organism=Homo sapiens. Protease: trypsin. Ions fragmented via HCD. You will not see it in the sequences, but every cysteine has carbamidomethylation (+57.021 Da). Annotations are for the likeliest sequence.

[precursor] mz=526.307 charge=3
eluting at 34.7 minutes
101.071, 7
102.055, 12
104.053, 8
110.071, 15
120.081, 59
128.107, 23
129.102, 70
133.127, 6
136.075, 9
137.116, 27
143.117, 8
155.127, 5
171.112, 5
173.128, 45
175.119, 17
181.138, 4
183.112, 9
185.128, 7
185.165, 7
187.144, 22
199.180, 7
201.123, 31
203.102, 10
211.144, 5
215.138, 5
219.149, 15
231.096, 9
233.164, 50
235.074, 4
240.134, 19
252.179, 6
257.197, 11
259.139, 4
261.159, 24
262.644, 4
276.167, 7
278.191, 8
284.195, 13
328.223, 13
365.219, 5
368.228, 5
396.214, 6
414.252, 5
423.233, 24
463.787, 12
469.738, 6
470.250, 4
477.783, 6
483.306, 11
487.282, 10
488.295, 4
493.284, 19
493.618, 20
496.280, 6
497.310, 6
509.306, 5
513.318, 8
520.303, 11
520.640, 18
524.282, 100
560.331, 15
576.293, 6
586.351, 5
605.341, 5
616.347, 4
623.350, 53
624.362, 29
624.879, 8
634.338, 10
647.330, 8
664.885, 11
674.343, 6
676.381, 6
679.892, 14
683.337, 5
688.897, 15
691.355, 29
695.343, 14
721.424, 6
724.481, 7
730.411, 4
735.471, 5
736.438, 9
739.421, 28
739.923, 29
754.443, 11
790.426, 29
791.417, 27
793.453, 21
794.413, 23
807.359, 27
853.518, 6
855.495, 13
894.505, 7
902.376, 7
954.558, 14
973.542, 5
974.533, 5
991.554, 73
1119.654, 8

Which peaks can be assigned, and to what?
{"y1 +R": 175.119, "y2 +T": 276.167, "y3 +F": 423.233, "y4 +T": 524.282, "y4(2+)": 262.644, "y5 +V": 623.350, "y6 +L": 736.438, "y7 +G": 793.453, "y8 +T": 894.505, "y9 +P": 991.554, "y9(2+)": 496.280, "y10 +K": 1119.654, "y10(2+)": 560.331, "y12(2+) +EK": 688.897, "y13(2+) +T": 739.421, "y13(3+)": 493.284, "b2 +VT": 201.123, "b5 +EKK": 586.351, "b9": 954.558, "b9(2+)": 477.783, "y2-NH3": 259.139, "y5-H2O": 605.341, "y9-H2O": 973.542, "y9-NH3": 974.533, "y12-H2O(2+)": 679.892, "y13-H2O(2+)": 730.411, "b2-H2O": 183.112, "a2": 173.128, "precursor-H2O(3+)": 520.303, "int GL-CO": 143.117, "int GL": 171.112, "int TE-CO": 203.102, "int TE": 231.096, "int KK": 257.197, "imm E": 102.055, "imm F": 120.081, "y13(3+) isotope": 493.618, "precursor-H2O(3+) isotope": 520.640, "y13(2+) isotope": 739.923}

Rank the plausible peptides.
VTEKKPTGLVTFTR (prob. 99%)